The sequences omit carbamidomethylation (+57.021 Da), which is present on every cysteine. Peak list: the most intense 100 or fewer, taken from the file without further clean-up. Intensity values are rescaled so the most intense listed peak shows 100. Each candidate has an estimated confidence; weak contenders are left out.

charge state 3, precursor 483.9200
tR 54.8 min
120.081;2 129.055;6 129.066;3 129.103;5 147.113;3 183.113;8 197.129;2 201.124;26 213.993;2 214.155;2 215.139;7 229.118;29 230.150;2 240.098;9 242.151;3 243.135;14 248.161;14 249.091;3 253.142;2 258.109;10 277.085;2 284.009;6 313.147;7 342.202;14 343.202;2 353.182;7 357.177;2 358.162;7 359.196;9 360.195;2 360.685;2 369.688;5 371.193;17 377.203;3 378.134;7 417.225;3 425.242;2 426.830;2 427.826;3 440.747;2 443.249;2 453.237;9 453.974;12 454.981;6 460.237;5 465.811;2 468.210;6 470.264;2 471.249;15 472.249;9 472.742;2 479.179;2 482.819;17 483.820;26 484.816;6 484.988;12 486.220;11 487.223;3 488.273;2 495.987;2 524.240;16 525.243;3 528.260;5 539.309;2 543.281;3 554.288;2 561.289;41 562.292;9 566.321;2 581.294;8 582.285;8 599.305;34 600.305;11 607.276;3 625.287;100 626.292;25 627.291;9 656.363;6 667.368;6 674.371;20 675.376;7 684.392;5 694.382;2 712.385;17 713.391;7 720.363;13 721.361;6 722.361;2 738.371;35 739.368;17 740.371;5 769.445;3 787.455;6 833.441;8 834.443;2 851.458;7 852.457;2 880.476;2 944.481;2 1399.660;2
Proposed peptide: LDLEQLLTM(ox)ETK (probable, 90%)
Error: -3.5 ppm | Share of listed intensity explained: 79% | Neutral mass: 1448.738 Da | Order not shown by the fragments: L1-D2
Fragment assignments: 129.103 y1-H2O, 147.113 y1, 197.129 int. LT-H2O, 201.124 a2, 214.155 int. QL-CO, 215.139 int. LT, 229.118 b2, 230.150 y2-H2O, 240.098 int. EQ-H2O, 242.151 int. QL, 243.135 int. LE, 248.161 y2, 249.091 int. TM(ox), 258.109 int. EQ, 277.085 int. M(ox)E, 313.147 y5++, 342.202 b3, 353.182 int. LEQ-H2O, 358.162 int. DLE, 359.196 y3-H2O, 360.685 y6-H2O++, 369.688 y6++, 371.193 int. LEQ, 377.203 y3, 378.134 int. TM(ox)E, 417.225 y7-H2O++, 443.249 a4, 453.237 b4-H2O, 471.249 b4, 472.249 b4 isotope, 479.179 int. TM(ox)ET, 486.220 int. DLEQ, 487.223 int. DLEQ isotope, 524.240 y4, 525.243 y4 isotope, 561.289 y5-CH4SO, 562.292 y5-CH4SO isotope, 581.294 b5-H2O, 599.305 b5, 600.305 b5 isotope, 607.276 y5-H2O, 625.287 y5, 626.292 y5 isotope, 627.291 y5 2nd isotope, 674.371 y6-CH4SO, 675.376 y6-CH4SO isotope, 684.392 a6, 694.382 b6-H2O, 712.385 b6, 713.391 b6 isotope, 720.363 y6-H2O, 721.361 y6-H2O isotope, 722.361 y6-H2O 2nd isotope, 738.371 y6, 739.368 y6 isotope, 740.371 y6 2nd isotope, 787.455 y7-CH4SO, 833.441 y7-H2O, 834.443 y7-H2O isotope, 851.458 y7, 852.457 y7 isotope

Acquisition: Species of origin: Homo sapiens. The proteins underwent trypsin digestion. These are HCD spectra.